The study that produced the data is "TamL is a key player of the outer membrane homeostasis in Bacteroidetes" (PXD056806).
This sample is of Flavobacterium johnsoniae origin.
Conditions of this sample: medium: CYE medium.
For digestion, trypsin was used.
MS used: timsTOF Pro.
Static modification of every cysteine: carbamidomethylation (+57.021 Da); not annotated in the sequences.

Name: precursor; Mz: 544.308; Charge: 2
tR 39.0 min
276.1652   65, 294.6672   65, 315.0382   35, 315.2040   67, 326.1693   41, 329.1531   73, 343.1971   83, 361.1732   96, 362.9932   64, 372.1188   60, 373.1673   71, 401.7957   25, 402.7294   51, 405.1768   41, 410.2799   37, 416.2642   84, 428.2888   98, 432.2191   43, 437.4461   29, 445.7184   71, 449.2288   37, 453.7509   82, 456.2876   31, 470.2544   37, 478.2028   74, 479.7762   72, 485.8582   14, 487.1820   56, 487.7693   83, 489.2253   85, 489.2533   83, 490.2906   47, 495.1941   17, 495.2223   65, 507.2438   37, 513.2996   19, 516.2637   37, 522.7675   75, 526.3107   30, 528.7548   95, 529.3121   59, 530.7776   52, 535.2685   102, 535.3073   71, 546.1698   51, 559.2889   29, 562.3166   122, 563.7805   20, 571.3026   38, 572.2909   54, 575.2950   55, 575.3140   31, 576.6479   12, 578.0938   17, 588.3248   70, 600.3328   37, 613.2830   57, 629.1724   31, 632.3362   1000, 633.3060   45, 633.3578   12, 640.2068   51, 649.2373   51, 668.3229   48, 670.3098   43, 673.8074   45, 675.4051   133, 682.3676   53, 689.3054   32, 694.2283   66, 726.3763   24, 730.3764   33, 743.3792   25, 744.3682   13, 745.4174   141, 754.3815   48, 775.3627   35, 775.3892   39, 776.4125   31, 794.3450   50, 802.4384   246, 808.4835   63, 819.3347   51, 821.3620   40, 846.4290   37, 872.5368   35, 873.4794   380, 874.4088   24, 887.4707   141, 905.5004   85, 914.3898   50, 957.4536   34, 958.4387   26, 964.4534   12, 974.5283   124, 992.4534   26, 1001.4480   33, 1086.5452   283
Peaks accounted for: y6 (632.3362); y9 (873.4794); y8 (802.4384); y7 (745.4174); y10 (974.5283); a5 (428.2888); b4 (343.1971); y10++ (487.7693); parent-H2O++ (535.3073); a4 (315.2040); y2 (276.1652); b5 (456.2876); y5 (575.3140); b6 (513.2996)
Leading candidate: LTAGIGGEITR
Est. probability: 99%
Formula: C46H82N14O16
Matched intensity: 35%
Cleavages seen: 7 of 10
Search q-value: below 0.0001
Protein match: TPM domain-containing protein (SAMN05444388_113104, A0A1M5UDL9)
Position in protein: 134-144
Neutral mass: 1086.601 Da
Order not fixed by the main ion series: G7-I9, T10-R11